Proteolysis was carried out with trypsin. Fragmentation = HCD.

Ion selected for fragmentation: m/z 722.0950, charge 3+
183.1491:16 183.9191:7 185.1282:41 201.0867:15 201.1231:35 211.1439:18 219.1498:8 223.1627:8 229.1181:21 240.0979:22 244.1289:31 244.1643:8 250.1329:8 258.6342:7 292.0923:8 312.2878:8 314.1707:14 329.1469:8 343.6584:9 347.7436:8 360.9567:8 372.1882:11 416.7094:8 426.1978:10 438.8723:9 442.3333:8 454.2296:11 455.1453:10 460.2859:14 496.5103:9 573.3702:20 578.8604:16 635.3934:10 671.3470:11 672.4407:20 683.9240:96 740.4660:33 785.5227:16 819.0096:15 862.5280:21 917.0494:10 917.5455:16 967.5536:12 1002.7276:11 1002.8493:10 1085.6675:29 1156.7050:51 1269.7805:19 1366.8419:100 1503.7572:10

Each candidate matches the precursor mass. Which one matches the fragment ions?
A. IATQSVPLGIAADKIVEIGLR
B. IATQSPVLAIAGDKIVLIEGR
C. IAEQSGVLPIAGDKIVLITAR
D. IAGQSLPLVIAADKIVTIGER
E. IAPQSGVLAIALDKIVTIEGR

IAEQSGVLPIAGDKIVLITAR, labeled C. The matched b and y ions number 1 for A, 1 for B, 14 for C, 1 for D and 1 for E.

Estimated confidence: 99%
Peak assignments:
183.1491: int. LP-CO
185.1282: b2
201.0867: int. AE
211.1439: int. LP
244.1289: int. DK
314.1707: b3
329.1469: int. AEQ
372.1882: int. QSGV
454.2296: int. PIAGD
460.2859: y4
573.3702: y5
578.8604: y11^2
635.3934: y12^2
672.4407: y6
683.9240: y13^2
740.4660: y14^2
785.5227: y7
917.0494: y18-H2O^2
917.5455: y18-NH3^2
1085.6675: y10
1156.7050: y11
1269.7805: y12
1366.8419: y13